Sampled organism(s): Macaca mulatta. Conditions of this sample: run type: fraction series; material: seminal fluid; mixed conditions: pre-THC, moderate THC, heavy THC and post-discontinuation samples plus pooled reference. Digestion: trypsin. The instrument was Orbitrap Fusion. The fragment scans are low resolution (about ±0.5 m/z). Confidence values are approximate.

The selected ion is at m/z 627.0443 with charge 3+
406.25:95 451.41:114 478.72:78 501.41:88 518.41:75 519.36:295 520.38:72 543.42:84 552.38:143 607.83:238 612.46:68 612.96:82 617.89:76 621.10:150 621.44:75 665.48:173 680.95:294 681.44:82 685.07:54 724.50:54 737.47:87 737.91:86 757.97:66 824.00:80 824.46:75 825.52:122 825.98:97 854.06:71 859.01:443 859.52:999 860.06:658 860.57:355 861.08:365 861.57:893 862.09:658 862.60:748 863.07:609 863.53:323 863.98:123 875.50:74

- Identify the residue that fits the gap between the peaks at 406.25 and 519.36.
  Here the gap is 113.11, a match for leucine or isoleucine (L/I) with its residue mass of 113.08.

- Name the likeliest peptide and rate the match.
  [TMTpro]-TLPPSREELTK[TMTpro]
Confidence in the match: secure, 99%

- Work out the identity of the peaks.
  451.41 y1+ +K[TMTpro]; 552.38 y2+ +T; 665.48 y3+ +L; 680.95 y9++; 737.47 y10++ +L; 406.25 b1+ +[TMTpro]-T; 519.36 b2+ +L; 478.72 b6++; 543.42 b7++ +E; 607.83 b8++ +E; 501.41 b2-H2O+; 621.10 precursor-H2O+++; 520.38 b2+ isotope

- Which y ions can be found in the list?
  y1, y2, y3, y9 and y10.